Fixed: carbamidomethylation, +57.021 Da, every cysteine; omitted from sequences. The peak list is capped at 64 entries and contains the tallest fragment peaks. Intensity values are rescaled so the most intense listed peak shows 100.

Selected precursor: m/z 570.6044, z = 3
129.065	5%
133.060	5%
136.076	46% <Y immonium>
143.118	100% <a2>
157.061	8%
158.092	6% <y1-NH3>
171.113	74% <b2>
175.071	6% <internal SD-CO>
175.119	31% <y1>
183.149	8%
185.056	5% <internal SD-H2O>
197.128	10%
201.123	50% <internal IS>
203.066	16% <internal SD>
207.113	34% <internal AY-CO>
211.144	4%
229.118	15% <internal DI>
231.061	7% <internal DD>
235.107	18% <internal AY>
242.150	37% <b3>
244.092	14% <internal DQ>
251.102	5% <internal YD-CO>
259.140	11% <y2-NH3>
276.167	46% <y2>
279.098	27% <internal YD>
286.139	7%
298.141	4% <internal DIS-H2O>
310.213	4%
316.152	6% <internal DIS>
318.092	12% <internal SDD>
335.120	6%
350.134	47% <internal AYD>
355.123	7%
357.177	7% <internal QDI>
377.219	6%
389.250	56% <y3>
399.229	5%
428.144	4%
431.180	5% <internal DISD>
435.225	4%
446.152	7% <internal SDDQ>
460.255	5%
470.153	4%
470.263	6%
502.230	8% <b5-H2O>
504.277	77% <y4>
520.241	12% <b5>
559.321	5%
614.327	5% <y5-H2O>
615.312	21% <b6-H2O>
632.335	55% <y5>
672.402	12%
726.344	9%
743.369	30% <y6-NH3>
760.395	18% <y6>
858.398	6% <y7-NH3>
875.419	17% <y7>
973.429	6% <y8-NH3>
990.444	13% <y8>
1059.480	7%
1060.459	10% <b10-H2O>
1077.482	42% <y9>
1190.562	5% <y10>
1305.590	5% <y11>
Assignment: GLAYDISDDQQDITR
Probability correct: 0.99
Mods: none | Elemental formula: C71H112N20O29 | Monoisotopic mass: 1708.7904 Da | Mass error: +0.6 ppm | Share of listed intensity explained: 89% | Bonds covered: 13 of 14 | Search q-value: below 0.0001

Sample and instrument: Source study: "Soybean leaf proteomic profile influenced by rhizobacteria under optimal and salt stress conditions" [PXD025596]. The biological material was derived from Glycine max. Sample details: material: leaf; setting: growth chamber, vermiculite; time: 28 days after planting. Protease: trypsin. The experiment used Q Exactive HF as its mass spectrometer.